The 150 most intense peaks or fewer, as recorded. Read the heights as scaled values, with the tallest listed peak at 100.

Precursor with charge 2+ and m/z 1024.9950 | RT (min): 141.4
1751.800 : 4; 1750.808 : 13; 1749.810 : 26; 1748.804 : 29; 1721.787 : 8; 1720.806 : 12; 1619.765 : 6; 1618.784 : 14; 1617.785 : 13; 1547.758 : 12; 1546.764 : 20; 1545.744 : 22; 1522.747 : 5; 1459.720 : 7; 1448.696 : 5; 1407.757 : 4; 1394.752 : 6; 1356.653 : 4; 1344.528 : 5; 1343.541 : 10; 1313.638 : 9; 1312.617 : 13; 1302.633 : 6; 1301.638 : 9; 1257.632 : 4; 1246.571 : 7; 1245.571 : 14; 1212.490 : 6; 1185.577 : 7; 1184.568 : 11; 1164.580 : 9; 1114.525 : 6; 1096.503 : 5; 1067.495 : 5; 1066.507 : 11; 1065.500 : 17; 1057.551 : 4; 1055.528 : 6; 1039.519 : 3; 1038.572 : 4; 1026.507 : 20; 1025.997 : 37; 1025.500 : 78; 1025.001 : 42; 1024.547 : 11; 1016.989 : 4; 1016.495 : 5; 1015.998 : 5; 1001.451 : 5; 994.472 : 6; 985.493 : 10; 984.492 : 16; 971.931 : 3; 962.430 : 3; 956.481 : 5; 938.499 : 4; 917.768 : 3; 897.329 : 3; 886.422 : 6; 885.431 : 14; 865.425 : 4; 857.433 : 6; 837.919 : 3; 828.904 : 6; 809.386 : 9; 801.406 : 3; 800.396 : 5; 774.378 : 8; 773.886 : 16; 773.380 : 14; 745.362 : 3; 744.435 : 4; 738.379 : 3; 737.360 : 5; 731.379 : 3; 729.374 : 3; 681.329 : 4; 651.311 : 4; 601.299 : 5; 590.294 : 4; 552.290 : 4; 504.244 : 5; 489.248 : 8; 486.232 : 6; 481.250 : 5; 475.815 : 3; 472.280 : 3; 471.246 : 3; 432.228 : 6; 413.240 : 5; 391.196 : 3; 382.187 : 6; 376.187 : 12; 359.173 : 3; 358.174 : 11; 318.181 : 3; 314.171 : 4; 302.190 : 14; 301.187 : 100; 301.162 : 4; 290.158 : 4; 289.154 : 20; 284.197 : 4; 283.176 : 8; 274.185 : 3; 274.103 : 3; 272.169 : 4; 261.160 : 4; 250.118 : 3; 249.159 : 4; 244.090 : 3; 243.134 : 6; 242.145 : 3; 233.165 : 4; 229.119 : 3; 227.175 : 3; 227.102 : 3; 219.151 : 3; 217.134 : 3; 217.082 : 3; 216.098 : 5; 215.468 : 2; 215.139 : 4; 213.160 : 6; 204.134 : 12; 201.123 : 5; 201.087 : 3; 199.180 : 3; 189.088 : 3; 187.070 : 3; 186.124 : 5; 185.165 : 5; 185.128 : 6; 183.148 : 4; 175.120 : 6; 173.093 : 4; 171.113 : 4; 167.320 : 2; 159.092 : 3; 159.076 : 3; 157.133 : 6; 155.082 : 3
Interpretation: (+27.99)-FLSQPFHVAEQFTGMPGK (strong, 85%)
PTMs: formylation on the N-terminus | Monoisotopic mass: 2047.9826 Da | Precursor mass error: -3.5 ppm | Share of listed intensity explained: 68% | Backbone bonds with an ion: 15 of 17 | Protein: ATP synthase subunit beta (atpD, O67828) | Protein positions: 414-431 | Organism: Aquifex aeolicus
Marked peaks: 204.134 = y2 | 301.187 = y3 | 432.228 = y4 | 489.248 = y5 | 590.294 = y6 | 737.360 = y7 | 865.425 = y8 | 994.472 = y9 | 1065.500 = y10 | 1164.580 = y11 | 1301.638 = y12 | 651.311 = y12(2+) | 1448.696 = y13 | 1545.744 = y14 | 773.380 = y14(2+) | 289.154 = b2 | 376.187 = b3 | 504.244 = b4 | 601.299 = b5 | 885.431 = b7 | 984.492 = b8 | 1055.528 = b9 | 1184.568 = b10 | 1312.617 = b11 | 1459.720 = b12 | 1617.785 = b14 | 809.386 = b14(2+) | 1748.804 = b15 | 186.124 = y2-18 | 283.176 = y3-18 | 828.904 = y15-17(2+) | 358.174 = b3-18 | 486.232 = b4-18 | 800.396 = b14-18(2+) | 261.160 = a2 | 857.433 = a7 | 1720.806 = a15 | 1015.998 = p-18(2+) | 1025.001 = p(2+) | 155.082 = internal PG | 159.076 = internal TG | 171.113 = internal VA | 173.093 = internal AE-28 | 201.087 = internal AE | 201.123 = internal LS | 216.098 = internal SQ | 382.187 = internal PFH | 552.290 = internal PFHVA | 290.158 = b2 13C | 302.190 = y3 13C | 773.886 = y14(2+) 13C | 985.493 = b8 13C | 1016.495 = p-18(2+) 13C | 1016.989 = p-18(2+) 13C2 | 1025.500 = p(2+) 13C | 1025.997 = p(2+) 13C2 | 1026.507 = p(2+) 13C3 | 1066.507 = y10 13C | 1185.577 = b10 13C | 1302.633 = y12 13C | 1618.784 = b14 13C | 1749.810 = b15 13C | 1750.808 = b15 13C2 | 1751.800 = b15 13C3

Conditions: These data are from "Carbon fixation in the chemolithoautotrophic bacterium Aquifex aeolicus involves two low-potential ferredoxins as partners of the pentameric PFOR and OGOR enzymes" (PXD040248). Species: Aquifex aeolicus. Recorded for this sample: strain: VF5; material: cells; medium: SME mineral medium with thiosulfate under H2/CO2; time: late exponential phase; extract: total protein extract (5% SDS), S-Trap digestion. Digestion of the proteins employed trypsin. The fragmentation method was HCD, and the measurements were made on Q Exactive.